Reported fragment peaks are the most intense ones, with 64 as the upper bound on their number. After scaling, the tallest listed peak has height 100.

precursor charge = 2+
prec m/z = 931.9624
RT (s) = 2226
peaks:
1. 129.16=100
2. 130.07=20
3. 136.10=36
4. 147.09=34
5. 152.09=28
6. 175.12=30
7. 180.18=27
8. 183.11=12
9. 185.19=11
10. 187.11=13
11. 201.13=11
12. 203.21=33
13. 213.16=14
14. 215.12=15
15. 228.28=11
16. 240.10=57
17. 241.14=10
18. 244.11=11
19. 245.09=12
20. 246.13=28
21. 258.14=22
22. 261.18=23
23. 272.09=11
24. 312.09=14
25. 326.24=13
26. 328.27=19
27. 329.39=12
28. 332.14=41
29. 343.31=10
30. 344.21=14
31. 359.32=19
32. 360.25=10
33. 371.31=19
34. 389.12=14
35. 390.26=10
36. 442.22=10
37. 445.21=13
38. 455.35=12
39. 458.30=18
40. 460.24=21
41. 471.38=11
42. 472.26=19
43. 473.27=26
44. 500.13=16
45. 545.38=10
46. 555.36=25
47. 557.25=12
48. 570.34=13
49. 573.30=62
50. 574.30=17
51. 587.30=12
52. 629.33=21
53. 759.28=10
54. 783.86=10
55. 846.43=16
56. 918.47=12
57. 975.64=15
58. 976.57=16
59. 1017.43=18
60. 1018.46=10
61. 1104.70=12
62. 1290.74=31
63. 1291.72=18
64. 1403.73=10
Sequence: MAEKIWEEGSDEVLVK, probability 0.99
Mass error: -1.6 ppm; Backbone bonds with an ion: 12 of 15; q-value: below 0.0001; Taxon: Escherichia coli
Annotation:
y1-H2O 129.16
y1 147.09
a2 175.12
b2 203.21
y2 246.13
b3 332.14
y3 359.32
b4-H2O 442.22
y4 458.30
b4 460.24
a5 545.38
b5-H2O 555.36
y5-NH3 570.34
b5 573.30
b5 isotope 574.30
y5 587.30
b6 759.28
y8 846.43
y9 975.64
b8 1017.43
b8 isotope 1018.46
y11 1290.74
y11 isotope 1291.72
y12 1403.73

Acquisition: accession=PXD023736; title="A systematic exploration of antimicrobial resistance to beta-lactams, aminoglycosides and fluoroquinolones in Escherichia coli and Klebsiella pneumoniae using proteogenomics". Sample organism: Escherichia coli. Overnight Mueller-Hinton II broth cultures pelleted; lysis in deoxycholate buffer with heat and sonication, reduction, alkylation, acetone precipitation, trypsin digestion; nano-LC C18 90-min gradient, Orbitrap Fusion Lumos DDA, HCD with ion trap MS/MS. Protein digestion was performed with trypsin. Note that the data were acquired on Orbitrap Fusion Lumos with HCD fragmentation. Fragment masses are of low resolution, good to about 0.5 m/z.